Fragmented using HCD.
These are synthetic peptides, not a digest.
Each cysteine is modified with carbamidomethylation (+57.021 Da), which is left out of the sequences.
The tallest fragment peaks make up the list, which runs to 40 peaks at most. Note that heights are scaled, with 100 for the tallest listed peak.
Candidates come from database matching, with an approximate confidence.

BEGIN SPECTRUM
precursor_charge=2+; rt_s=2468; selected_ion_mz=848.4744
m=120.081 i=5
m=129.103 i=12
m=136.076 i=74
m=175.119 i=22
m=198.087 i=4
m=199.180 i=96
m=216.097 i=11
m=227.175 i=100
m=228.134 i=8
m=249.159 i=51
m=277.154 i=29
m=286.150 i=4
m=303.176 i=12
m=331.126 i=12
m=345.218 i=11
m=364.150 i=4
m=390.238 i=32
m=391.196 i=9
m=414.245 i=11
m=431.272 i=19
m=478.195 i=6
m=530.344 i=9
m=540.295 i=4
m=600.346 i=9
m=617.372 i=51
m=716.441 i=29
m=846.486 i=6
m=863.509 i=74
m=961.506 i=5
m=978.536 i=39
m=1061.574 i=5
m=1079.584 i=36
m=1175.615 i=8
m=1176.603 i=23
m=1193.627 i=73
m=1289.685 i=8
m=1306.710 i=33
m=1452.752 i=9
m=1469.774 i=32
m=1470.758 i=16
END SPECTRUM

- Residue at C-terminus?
  Arginine (R).

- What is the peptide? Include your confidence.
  {"IIYLNTDFVSVKQR": 0.99}

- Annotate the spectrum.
  120.081: immonium F; 136.076: immonium Y; 175.119: y1; 198.087: internal NT-H2O; 199.180: a2; 216.097: internal NT; 227.175: b2; 228.134: internal LN; 249.159: internal IY-CO; 277.154: internal IY; 286.150: y2-NH3; 303.176: y2; 331.126: internal NTD; 364.150: internal TDF; 390.238: b3; 391.196: internal YLN; 414.245: y3-NH3; 431.272: y3; 478.195: internal NTDF; 530.344: y4; 540.295: y9^2; 716.441: y6; 846.486: y7-NH3; 863.509: y7; 961.506: y8-NH3; 978.536: y8; 1061.574: b9-H2O; 1079.584: b9; 1175.615: y10-H2O; 1176.603: y10-NH3; 1193.627: y10; 1289.685: y11-NH3; 1306.710: y11; 1452.752: y12-NH3; 1469.774: y12

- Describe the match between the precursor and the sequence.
  Calculation gives m/z 848.4751, hence an error of -0.8 ppm.

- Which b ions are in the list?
  b2, b3 and b9.